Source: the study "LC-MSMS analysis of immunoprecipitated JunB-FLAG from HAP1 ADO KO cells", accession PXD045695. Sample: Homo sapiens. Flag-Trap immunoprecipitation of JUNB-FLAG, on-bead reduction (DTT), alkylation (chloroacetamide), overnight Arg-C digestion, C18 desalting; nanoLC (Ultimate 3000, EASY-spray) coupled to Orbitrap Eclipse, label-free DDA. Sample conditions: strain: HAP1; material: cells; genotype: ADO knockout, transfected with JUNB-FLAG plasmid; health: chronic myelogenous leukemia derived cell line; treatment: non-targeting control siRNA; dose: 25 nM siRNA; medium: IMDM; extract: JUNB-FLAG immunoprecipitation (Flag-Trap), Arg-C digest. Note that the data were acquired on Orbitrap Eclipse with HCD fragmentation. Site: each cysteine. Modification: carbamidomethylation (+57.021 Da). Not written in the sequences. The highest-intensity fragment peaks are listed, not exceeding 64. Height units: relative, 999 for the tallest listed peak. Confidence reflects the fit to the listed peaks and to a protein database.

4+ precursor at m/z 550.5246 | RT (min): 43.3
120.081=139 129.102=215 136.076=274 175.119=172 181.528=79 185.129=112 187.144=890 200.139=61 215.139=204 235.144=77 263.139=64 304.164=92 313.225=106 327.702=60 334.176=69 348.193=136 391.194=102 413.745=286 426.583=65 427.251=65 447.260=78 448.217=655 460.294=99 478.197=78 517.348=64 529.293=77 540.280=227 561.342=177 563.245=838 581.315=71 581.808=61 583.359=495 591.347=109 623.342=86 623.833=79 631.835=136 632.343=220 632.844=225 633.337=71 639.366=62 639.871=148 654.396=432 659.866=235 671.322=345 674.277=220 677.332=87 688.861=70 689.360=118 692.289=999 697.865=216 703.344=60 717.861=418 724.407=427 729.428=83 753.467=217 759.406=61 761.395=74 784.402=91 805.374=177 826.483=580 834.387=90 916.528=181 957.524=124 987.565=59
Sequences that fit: {"KALFTYPKGAGEMLEDGSER": "99%"}
Chemical formula: C96H151N25O32S
Error: +0.7 ppm
Matched intensity: 45%
Bond coverage: 13 of 19
From protein: Anaphase-promoting complex subunit 16 (ANAPC16, Q96DE5)
Protein positions: 33-52
Taxon: Homo sapiens
Measured neutral mass: 2198.069 Da
Peak annotations: 120.08: imm(F), 136.08: imm(Y), 175.12: y1, 200.14: b2, 304.16: y2, 313.23: b3, 391.19: y3, 448.22: y4, 460.29: b4, 540.28: int(PKGAGE), 561.34: b5, 563.25: y5, 623.34: b12-H2O++, 623.83: b12-NH3++, 632.34: b12++, 632.84: b12++ iso1, 674.28: y6-H2O, 688.86: b13-H2O++, 692.29: y6, 697.87: b13++, 724.41: b6, 805.37: y7
Likely also present: LAYVAPTIPR (2+), giving 185.13: b2, 348.19: b3, 447.26: b4, 583.36: y5, 654.40: y6, 753.47: y7, 916.53: y8, 987.57: y9